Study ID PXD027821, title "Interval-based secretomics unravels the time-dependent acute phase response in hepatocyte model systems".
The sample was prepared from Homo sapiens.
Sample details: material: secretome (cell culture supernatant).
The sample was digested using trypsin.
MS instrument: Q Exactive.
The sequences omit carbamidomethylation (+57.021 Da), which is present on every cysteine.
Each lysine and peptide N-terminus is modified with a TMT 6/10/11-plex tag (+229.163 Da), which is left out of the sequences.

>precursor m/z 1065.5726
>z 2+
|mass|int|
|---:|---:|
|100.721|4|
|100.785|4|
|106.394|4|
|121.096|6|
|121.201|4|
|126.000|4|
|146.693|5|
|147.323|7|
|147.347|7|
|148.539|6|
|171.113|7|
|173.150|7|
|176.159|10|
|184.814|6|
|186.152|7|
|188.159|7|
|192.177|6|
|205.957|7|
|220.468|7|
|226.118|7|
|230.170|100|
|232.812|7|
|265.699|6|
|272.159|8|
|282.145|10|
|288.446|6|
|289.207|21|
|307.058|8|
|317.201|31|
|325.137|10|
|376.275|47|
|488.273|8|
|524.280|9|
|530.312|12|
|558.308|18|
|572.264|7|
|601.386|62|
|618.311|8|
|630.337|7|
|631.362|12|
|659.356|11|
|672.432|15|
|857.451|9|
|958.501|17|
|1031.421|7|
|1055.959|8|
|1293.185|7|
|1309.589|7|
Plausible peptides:
- SPGSTPTTPTSSQAPQK 99%
Mods: only the fixed ones
Chemical formula: C85[13C]8H154N22[15N]2O32
Monoisotopic mass: 2129.1370 Da
Mass error: -3.0 ppm
Cleavages seen: 7 of 16
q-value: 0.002
Protein: Nuclear pore complex protein Nup214 (NUP214, P35658)
Residues whose order the peaks leave open: P2-S4, P6-T7, P9-A14, P15-Q16
Peaks accounted for: 230.17 whole tag, 289.21 a1, 317.20 b1, 376.28 y1, 530.31 a4, 558.31 b4, 572.26 int. PTSSQA, 601.39 y3, 631.36 a5, 659.36 b5, 857.45 b7, 958.50 b8